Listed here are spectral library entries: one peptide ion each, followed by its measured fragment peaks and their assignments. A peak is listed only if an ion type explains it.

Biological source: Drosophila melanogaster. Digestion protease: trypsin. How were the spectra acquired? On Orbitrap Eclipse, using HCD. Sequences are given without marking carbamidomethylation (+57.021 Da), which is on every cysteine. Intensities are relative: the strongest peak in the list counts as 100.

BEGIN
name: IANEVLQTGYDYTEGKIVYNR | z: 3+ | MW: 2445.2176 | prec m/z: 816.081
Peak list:
(157.133 | 41) (a2+);(175.119 | 45) (y1+)
(185.128 | 35) (b2+);(186.087 | 25) (AN internal)
(213.160 | 16) (VL internal);(229.119 | 17) (EV internal)
(242.149 | 22) (LQ internal);(244.092 | 56) (NE internal)
(297.155 | 38) (EGK-H2O internal);(299.171 | 47) (b3+)
(315.131 | 43) (ANE internal);(315.166 | 28) (EGK internal)
(325.150 | 19) (NEV-H2O internal);(343.160 | 47) (NEV internal)
(400.219 | 22) (a4+);(414.197 | 49) (ANEV internal)
(428.214 | 76) (b4+);(452.223 | 46) (y3+)
(551.293 | 83) (y4+);(664.375 | 54) (y5+)
(839.904 | 100) (y14++);(849.492 | 82) (y7+)
(895.425 | 56) (y15-NH3++);(951.967 | 31) (y16-NH3++)
(960.475 | 53) (y16++);(978.533 | 68) (y8+)
(1079.580 | 67) (y9+);(1242.636 | 51) (y10+)
(1357.670 | 43) (y11+);(1520.722 | 26) (y12+)
(1577.745 | 51) (y13+);(1678.805 | 57) (y14+)
END
P(correct): 0.99

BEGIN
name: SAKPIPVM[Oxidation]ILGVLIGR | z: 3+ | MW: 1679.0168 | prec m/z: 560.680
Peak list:
(159.076 | 6) (b2+);(175.119 | 15) (y1+)
(232.140 | 7) (y2+);(270.181 | 6) (LGV internal)
(297.684 | 10) (b6++);(344.163 | 12) (PVM[Oxidation] internal)
(345.223 | 7) (y3+);(347.216 | 6) (b7++)
(420.735 | 27) (b8++);(458.308 | 16) (y4+)
(477.277 | 6) (b9++);(497.307 | 26) (b5+)
(554.303 | 6) (PIPVM[Oxidation] internal);(557.375 | 11) (y5+)
(614.397 | 100) (y6+);(693.427 | 27) (b7+)
(727.480 | 37) (y7+);(840.463 | 24) (b8+)
(840.563 | 28) (y8+);(953.541 | 10) (b9+)
END
P(correct): 0.99

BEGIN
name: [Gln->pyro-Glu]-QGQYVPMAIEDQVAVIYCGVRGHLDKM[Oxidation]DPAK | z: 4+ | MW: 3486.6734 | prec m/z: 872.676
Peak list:
(169.097 | 3) (PA internal);(185.129 | 3) (AI internal)
(186.087 | 6) (GQ internal);(201.105 | 15) (PM-CO internal)
(201.123 | 4) (y2-NH3+);(228.134 | 3) (QV internal)
(229.100 | 17) (PM internal);(244.092 | 3) (DQ internal)
(269.125 | 4) (a3+);(297.120 | 100) (b3+)
(300.138 | 32) (PMA internal);(315.203 | 19) (y3+)
(413.221 | 8) (PMAI internal);(432.188 | 36) (a4+)
(460.182 | 60) (b4+);(531.256 | 12) (a5+)
(542.264 | 8) (PMAIE internal);(559.251 | 7) (b5+)
(641.360 | 3) (y6-CH4SO+);(657.292 | 7) (PMAIED internal)
(705.358 | 8) (y6+);(800.388 | 10) (y14++)
(881.921 | 8) (y15++);(906.462 | 3) (y16-CH4SO++)
(938.463 | 10) (y16++);(955.997 | 3) (y17-CH4SO++)
(977.149 | 22) (y26+++);(987.996 | 9) (y17++)
(991.518 | 9) (y18-CH4SO++);(1023.516 | 21) (y18++)
(1041.046 | 2) (y19-CH4SO++);(1073.050 | 8) (y19++)
(1105.080 | 3) (y20-CH4SO++);(1128.570 | 7) (y20-NH3++)
(1137.077 | 8) (y20++);(1162.591 | 7) (y21-CH4SO++)
(1194.590 | 15) (y21++);(1227.115 | 8) (y22-CH4SO++)
(1250.114 | 3) (y22-H2O++);(1250.612 | 5) (y22-H2O++ isotope)
(1259.114 | 22) (y22++);(1283.664 | 3) (y23-CH4SO++)
(1315.656 | 10) (y23++);(1319.173 | 5) (y24-CH4SO++)
(1351.174 | 17) (y24++);(1416.692 | 4) (y25++)
END
P(correct): 0.99

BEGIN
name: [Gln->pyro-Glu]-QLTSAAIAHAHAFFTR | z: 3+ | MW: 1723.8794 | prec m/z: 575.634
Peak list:
(143.081 | 13) (AA internal);(157.133 | 12) (AI-CO internal)
(158.092 | 5) (y1-NH3+);(159.076 | 5) (SA internal)
(161.092 | 18) (TS-CO internal);(171.076 | 21) (TS-H2O internal)
(175.119 | 20) (y1+);(181.108 | 12) (AH-CO internal)
(185.128 | 6) (AI internal);(187.144 | 9) (LT-CO internal)
(189.086 | 6) (TS internal);(197.128 | 38) (a2+)
(209.103 | 34) (AH internal);(215.139 | 10) (LT internal)
(225.123 | 14) (b2+);(230.113 | 15) (SAA internal)
(256.166 | 8) (AAI internal);(276.167 | 4) (y2+)
(280.141 | 14) (AHA internal);(308.160 | 11) (b3-H2O+)
(322.187 | 10) (IAH internal);(326.171 | 40) (b3+)
(327.201 | 15) (AAIA internal);(389.702 | 11) (y6++)
(393.223 | 12) (AIAH internal);(395.192 | 33) (b4-H2O+)
(413.204 | 7) (b4+);(417.198 | 4) (AHAH internal)
(423.234 | 10) (y3+);(425.222 | 11) (y7++)
(466.229 | 27) (b5-H2O+);(484.239 | 11) (b5+)
(493.750 | 51) (y8++);(529.269 | 57) (y9++)
(555.277 | 8) (b6+);(570.302 | 21) (y4+)
(585.812 | 42) (y10++);(621.329 | 100) (y11++)
(641.340 | 41) (y5+);(656.848 | 69) (y12++)
(691.357 | 8) (y13-H2O++);(700.363 | 52) (y13++)
(750.885 | 13) (y14++);(751.388 | 15) (y14++ isotope)
(778.398 | 82) (y6+);(849.434 | 89) (y7+)
(986.492 | 42) (y8+);(1057.528 | 33) (y9+)
END
P(correct): 0.99